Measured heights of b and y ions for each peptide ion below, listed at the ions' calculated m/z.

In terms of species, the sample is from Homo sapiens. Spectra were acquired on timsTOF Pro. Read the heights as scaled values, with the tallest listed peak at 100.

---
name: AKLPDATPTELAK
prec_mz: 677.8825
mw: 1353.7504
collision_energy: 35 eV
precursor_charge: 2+
MZ: [313.223, 561.324, 658.377, 697.388, 759.425, 830.462, 945.489, 1042.542, 1137.615, 1155.626, 1208.652]
I: [31, 16, 76, 23, 54, 55, 12, 100, 18, 36, 16]
assignment: ["b3", "y5", "y6", "b7", "y7", "y8", "y9", "y10", "b11", "y11", "b12"]

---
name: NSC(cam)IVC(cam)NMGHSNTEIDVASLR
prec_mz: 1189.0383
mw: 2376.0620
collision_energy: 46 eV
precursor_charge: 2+
MZ: [288.203, 362.113, 446.272, 475.197, 545.341, 773.452, 1117.585, 1204.617]
I: [78, 100, 77, 97, 71, 21, 63, 56]
assignment: ["y2", "b3", "y4", "b4", "y5", "y7", "y10", "y11"]

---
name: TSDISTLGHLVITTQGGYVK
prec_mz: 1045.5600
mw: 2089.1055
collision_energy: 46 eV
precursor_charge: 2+
MZ: [417.198, 466.266, 752.394, 853.441, 912.442, 1025.526, 1065.594, 1124.595, 1178.678, 1237.679]
I: [66, 51, 69, 100, 60, 63, 6, 40, 37, 13]
assignment: ["b4", "y4", "y7", "y8", "b9", "b10", "y10", "b11", "y11", "b12"]

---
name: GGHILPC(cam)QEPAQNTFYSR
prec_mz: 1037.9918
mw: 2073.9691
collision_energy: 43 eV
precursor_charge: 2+
MZ: [252.109, 365.193, 478.277, 1083.522, 1597.706]
I: [100, 64, 60, 58, 15]
assignment: ["b3", "b4", "b5", "y9", "y13"]

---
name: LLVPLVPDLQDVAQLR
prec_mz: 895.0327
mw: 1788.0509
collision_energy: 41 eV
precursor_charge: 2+
MZ: [326.244, 423.297, 487.299, 536.381, 586.367, 635.449, 829.453, 1154.616, 1253.685, 1463.822]
I: [47, 100, 71, 45, 30, 45, 56, 64, 14, 33]
assignment: ["b3", "b4", "y4", "b5", "y5", "b6", "y7", "y10", "y11", "y13"]

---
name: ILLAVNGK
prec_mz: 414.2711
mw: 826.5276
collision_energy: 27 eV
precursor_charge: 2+
MZ: [318.177, 417.246, 488.283, 601.367, 624.408, 714.451]
I: [89, 39, 100, 86, 36, 76]
assignment: ["y3", "y4", "y5", "y6", "b6", "y7"]

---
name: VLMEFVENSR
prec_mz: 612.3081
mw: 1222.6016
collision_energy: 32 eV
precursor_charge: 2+
MZ: [376.194, 473.243, 505.237, 604.305, 751.373, 880.416, 1011.456, 1124.541]
I: [37, 47, 30, 60, 62, 94, 100, 43]
assignment: ["y3", "b4", "y4", "y5", "y6", "y7", "y8", "y9"]

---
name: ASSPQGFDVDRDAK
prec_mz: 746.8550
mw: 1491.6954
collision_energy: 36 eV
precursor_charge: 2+
MZ: [489.278, 703.373, 818.400, 965.469, 1022.490, 1275.560]
I: [100, 37, 40, 56, 39, 47]
assignment: ["y4", "y6", "y7", "y8", "y9", "b12"]

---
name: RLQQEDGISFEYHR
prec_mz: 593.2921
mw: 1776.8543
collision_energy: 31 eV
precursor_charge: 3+
MZ: [312.178, 398.251, 419.696, 475.241, 476.238, 526.310, 562.262, 604.284, 751.352, 770.379, 827.401, 838.384, 940.485, 951.468, 1008.490, 1027.517, 1123.517]
I: [41, 43, 11, 41, 40, 27, 37, 26, 100, 10, 50, 66, 5, 22, 39, 21, 56]
assignment: ["y2", "b3", "y6(2+)", "y3", "y7(2+)", "b4", "y9(2+)", "y4", "y5", "b6", "b7", "y6", "b8", "y7", "y8", "b9", "y9"]

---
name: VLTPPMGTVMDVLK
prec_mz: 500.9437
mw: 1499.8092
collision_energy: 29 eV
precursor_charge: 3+
MZ: [260.197, 359.265, 474.292, 508.313, 594.312, 605.333, 696.375, 704.401, 862.470, 993.511, 1090.563]
I: [84, 58, 63, 100, 45, 74, 16, 40, 64, 27, 62]
assignment: ["y2", "y3", "y4", "b5", "y11(2+)", "y5", "b7", "y6", "y8", "y9", "y10"]

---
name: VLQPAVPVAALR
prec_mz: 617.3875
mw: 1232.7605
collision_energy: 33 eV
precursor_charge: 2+
MZ: [341.218, 509.308, 608.377, 626.398, 725.467, 796.504, 893.557, 946.572, 1021.615, 1134.699]
I: [26, 53, 13, 31, 26, 44, 100, 11, 11, 35]
assignment: ["b3", "b5", "b6", "y6", "y7", "y8", "y9", "b10", "y10", "y11"]

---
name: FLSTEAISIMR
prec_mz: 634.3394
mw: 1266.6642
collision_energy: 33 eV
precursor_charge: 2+
MZ: [261.160, 348.192, 419.243, 449.239, 506.276, 578.282, 619.360, 690.397, 819.439, 920.487, 1007.519, 1120.603]
I: [63, 53, 52, 23, 54, 25, 72, 32, 33, 59, 100, 26]
assignment: ["b2", "b3", "y3", "b4", "y4", "b5", "y5", "y6", "y7", "y8", "y9", "y10"]

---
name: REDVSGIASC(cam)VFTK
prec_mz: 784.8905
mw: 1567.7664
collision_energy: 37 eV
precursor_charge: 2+
MZ: [395.229, 401.178, 494.297, 500.246, 644.300, 741.360, 757.384, 812.397, 828.421, 915.453, 1075.484, 1168.603, 1174.552, 1412.673, 1422.668]
I: [96, 53, 51, 16, 40, 37, 100, 59, 57, 52, 69, 74, 45, 74, 60]
assignment: ["y3", "b3", "y4", "b4", "b6", "y6", "b7", "y7", "b8", "b9", "b10", "y11", "b11", "y13", "b13"]